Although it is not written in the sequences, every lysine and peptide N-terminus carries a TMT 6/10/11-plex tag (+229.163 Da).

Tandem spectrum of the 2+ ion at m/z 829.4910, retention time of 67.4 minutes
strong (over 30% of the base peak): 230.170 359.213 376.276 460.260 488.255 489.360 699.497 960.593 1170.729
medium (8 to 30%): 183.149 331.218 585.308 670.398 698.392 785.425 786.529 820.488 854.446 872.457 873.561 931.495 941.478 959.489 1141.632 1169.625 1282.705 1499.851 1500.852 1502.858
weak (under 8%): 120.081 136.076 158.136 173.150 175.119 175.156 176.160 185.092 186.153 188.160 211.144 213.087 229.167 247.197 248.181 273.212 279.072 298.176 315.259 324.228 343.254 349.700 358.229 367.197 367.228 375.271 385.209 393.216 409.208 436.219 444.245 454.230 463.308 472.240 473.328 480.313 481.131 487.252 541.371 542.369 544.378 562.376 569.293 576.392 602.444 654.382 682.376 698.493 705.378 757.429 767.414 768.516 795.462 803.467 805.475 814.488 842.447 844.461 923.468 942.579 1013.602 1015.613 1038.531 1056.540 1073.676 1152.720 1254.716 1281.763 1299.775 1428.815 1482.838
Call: EEPISSSPLLK 99%
Formula: C69[13C]8H130N14[15N]2O23 | Calculated mass: 1656.9704 Da | Mass error: -1.8 ppm | Intensity explained: 82% | Bond coverage: 10 of 10 | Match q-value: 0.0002 | Species: Drosophila melanogaster | Observed mass: 1656.967 Da
Fragment matches:
mz,ion
376.276,y1+
489.360,y2+
602.444,y3+
699.497,y4+
786.529,y5+
873.561,y6+
960.593,y7+
1073.676,y8+
1170.729,y9+
1299.775,y10+
359.213,b1+
488.255,b2+
585.308,b3+
698.392,b4+
785.425,b5+
872.457,b6+
959.489,b7+
1056.540,b8+
1169.625,b9+
1282.705,b10+
768.516,y5-H2O+
942.579,y7-H2O+
1152.720,y9-H2O+
1281.763,y10-H2O+
767.414,b5-H2O+
854.446,b6-H2O+
941.478,b7-H2O+
1038.531,b8-H2O+
331.218,a1+
460.260,a2+
670.398,a4+
757.429,a5+
844.461,a6+
931.495,a7+
1141.632,a9+
1254.716,a10+
820.488,p-H2O++
183.149,internal PI-CO
185.092,internal SP
211.144,internal PI
298.176,internal PIS
324.228,internal PLL
385.209,internal PISS
472.240,internal PISSS
569.293,internal PISSSP
230.170,intact tag

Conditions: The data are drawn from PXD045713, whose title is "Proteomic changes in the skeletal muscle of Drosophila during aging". Sample origin: Drosophila melanogaster. Protease for the digest: trypsin. Note that the data were acquired on Orbitrap Fusion with HCD fragmentation.